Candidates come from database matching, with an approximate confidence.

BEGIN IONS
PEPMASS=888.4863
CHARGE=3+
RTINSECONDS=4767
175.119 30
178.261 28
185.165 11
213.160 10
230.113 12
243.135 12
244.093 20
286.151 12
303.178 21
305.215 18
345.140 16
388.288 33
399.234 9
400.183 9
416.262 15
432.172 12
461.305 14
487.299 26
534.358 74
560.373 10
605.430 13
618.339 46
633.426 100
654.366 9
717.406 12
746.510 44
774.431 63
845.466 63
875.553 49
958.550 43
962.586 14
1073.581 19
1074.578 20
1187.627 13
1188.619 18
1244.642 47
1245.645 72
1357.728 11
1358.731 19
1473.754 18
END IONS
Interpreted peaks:
m/z 175.119: y1 +R
m/z 303.178: y2 +Q
m/z 416.262: y3 +L
m/z 487.299: y4 +A
m/z 618.339: y5 +M
m/z 717.406: y6 +V
m/z 774.431: y7 +G
m/z 845.466: y8 +A
m/z 958.550: y9 +L
m/z 1073.581: y10 +D
m/z 1187.627: y11 +N
m/z 1244.642: y12 +G
m/z 1357.728: y13 +L
m/z 534.358: b2 +TK[TMTpro]
m/z 633.426: b3 +V
m/z 746.510: b4 +I
m/z 875.553: b5 +E
m/z 962.586: b6 +S
m/z 286.151: y2-17
m/z 399.234: y3-17
m/z 605.430: a3
m/z 185.165: internal VI-28
m/z 213.160: internal VI
m/z 230.113: internal TQ
m/z 243.135: internal IE
m/z 244.093: internal QD
m/z 345.140: internal TQD
m/z 400.183: internal DLGN
m/z 432.172: internal STQD
m/z 305.215: whole tag
m/z 1074.578: y10 M+1
m/z 1245.645: y12 M+1
Suggested sequence: TK[TMTpro]VIESTQDLGNDLAGVMALQR
Confidence: high, 99%
Molecular formula: C107[13C]7H196N30[15N]2O38S | Monoisotopic mass: 2662.4285 Da | Error: +3.2 ppm | Share of listed intensity explained: 86% | Backbone bonds with an ion: 18 of 21 | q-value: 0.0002 | Species: Mus musculus | Precursor neutral mass: 2662.437 Da | Residues whose order the peaks leave open: T1-K2, T7-D9

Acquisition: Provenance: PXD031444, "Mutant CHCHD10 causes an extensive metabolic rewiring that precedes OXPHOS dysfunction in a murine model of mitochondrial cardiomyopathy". The biological material was derived from Mus musculus. Conditions of this sample: material: heart. Protease for the digest: trypsin. The peptide ions were fragmented by HCD; the mass spectrometer was Orbitrap Fusion Lumos.